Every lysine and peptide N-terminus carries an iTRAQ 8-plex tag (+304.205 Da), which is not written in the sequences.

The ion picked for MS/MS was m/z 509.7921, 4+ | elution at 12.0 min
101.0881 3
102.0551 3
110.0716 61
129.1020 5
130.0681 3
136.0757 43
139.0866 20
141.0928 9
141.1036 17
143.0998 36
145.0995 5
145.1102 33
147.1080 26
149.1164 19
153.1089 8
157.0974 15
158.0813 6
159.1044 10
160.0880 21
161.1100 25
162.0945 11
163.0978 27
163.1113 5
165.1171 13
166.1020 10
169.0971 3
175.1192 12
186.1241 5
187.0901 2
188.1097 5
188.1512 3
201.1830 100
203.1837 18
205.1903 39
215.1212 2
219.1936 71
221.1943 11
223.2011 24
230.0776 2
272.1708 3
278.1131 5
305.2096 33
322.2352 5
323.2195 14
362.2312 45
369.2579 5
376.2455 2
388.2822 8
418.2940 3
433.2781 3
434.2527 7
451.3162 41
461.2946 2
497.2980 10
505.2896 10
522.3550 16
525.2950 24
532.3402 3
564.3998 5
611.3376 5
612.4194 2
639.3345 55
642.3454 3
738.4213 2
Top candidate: GYNVNDDKAK
Estimated confidence: confident, 99%
Mods: only the fixed ones; Chemical formula: C68[13C]21H146N23[15N]3O27; Calculated monoisotopic mass: 2035.1466 Da; Error: -3.6 ppm; Backbone bonds with an ion: 6 of 9; Protein's organism: Acanthochromis polyacanthus
Assigned peaks: 451.3162: y1, 522.3550: y2, 362.2312: b1, 525.2950: b2, 639.3345: b3, 738.4213: b4, 497.2980: a2, 611.3376: a3, 505.2896: precursor-H2O++++, 136.0757: Imm-Y, 305.2096: intact tag

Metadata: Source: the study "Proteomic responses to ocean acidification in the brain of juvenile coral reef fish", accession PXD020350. Sample species: Acanthochromis polyacanthus. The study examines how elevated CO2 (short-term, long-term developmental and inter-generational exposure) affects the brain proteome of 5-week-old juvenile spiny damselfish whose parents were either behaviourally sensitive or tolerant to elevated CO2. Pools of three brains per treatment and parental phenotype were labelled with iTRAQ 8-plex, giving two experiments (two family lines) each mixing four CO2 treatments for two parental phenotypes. Peptides were produced with trypsin as the protease. MS used: Q Exactive HF.